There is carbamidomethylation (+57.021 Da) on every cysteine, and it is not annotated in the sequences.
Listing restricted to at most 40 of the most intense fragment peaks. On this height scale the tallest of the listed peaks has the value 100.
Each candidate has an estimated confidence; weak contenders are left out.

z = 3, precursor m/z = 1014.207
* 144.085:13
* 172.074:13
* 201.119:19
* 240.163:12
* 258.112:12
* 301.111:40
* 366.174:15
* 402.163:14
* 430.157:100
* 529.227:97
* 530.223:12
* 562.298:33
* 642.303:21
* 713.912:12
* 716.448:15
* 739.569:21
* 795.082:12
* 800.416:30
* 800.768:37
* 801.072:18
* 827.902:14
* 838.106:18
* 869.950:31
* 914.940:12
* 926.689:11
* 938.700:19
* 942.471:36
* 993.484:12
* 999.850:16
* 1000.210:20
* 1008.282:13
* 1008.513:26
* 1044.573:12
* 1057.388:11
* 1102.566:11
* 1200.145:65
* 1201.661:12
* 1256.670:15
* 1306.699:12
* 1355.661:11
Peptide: (+43.01)-GAEEVIPVDIHVPGCPPRPEALIYGIAK
ID confidence: 0.40
Marked peaks: b2 172.074, b3 301.111, DIH internal 366.174, a4 402.163, b4 430.157, b5 529.227, PVDIH internal 562.298, b6 642.303, prec-NH3^3 1008.513, y19^2 1044.573, y22^2 1200.145, y23^2 1256.670, b25^2 1355.661

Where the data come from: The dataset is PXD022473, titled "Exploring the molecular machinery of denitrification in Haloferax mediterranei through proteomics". Sample species: Haloferax mediterranei ATCC 33500. The peptides come from proteins digested with trypsin. Acquired with CID fragmentation.